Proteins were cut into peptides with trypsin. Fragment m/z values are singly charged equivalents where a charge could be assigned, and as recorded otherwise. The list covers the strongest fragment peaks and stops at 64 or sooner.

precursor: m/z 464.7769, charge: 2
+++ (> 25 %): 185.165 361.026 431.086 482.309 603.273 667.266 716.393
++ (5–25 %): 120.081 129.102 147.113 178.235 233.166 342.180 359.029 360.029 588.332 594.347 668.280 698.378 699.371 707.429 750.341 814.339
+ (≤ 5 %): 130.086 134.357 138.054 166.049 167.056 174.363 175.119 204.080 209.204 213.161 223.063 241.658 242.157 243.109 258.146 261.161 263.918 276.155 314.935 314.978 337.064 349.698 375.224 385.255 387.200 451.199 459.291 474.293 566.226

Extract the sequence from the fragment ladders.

Charge 2+ and m/z 464.7769 put the neutral mass of the precursor at 927.539 Da.

Start at 19.018 (water plus a proton) and follow the y series from the C-terminus:
y1 147.113: +128.095 = K
y2 276.155: +129.042 = E
y3 375.224: +99.069 = V
y4 474.293: +99.069 = V
y5 588.332: +114.039 = N
y6 716.393: +128.061 = Q
Subtracting the last y ion from MH+: 212.15 = a gap that could be L/I + V

Partial sequence: [212.15]QNVVEK.

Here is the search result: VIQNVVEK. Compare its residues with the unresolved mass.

VI accounts for the 212.15 gap (calc. 212.152).
Its calculated mass is 927.539 Da, and the precursor gives 927.539.

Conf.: confident, 99%
Peak annotations:
y1 147.113
y2 276.155
y3 375.224
y4 474.293
y5 588.332
y6 716.393
b2 213.161
y1-H2O 129.102
y1-NH3 130.086
y2-H2O 258.146
y6-H2O 698.378
y6-NH3 699.371
y6-H2O++ 349.698
a2 185.165
int QNV 342.180